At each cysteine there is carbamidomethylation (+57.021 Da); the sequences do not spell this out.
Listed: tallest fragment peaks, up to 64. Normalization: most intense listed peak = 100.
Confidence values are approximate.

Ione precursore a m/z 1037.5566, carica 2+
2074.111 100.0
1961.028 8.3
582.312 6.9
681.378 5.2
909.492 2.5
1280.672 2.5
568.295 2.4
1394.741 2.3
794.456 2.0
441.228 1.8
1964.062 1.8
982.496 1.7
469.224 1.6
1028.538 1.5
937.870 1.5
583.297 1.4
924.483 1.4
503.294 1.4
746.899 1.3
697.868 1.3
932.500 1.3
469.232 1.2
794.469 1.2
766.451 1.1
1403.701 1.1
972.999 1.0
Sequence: IPEELVIDLAGHDIGDVIR - 0.90
Modifications: none
Elemental formula: C92H152N24O30
Share of listed intensity explained: 88%
Backbone bonds with an ion: 8 of 18
Source protein: Large ribosomal subunit protein bL25 (rplY, Q9AAV8)
Residues: 141-159
Taxon: Caulobacter vibrioides
Ions assigned:
m/z 2074.111: precursor
m/z 1961.028: y18
m/z 582.312: b5
m/z 681.378: b6
m/z 909.492: b8
m/z 1280.672: y12
m/z 568.295: internal-PEELV
m/z 794.456: y15-H2O 2+
m/z 1028.538: precursor-H2O 2+
m/z 924.483: y8
m/z 746.899: y14 2+
m/z 932.500: y17 2+
m/z 469.232: b4
m/z 794.469: b7

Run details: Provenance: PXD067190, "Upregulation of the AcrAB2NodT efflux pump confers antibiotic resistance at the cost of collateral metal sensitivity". The biological material was derived from Caulobacter vibrioides. The study asks what physiological cost comes from constitutive upregulation of the AcrAB2NodT efflux pump in a Caulobacter vibrioides tipR deletion mutant, which is sensitive to copper and other transition metals. Whole-cell proteomes of exponential-phase cultures, treated with copper for one hour, were analysed by LC-MS/MS. Sample details: material: whole cells (total protein fraction). Proteolysis: trypsin. What were the spectra measured on? timsTOF Pro.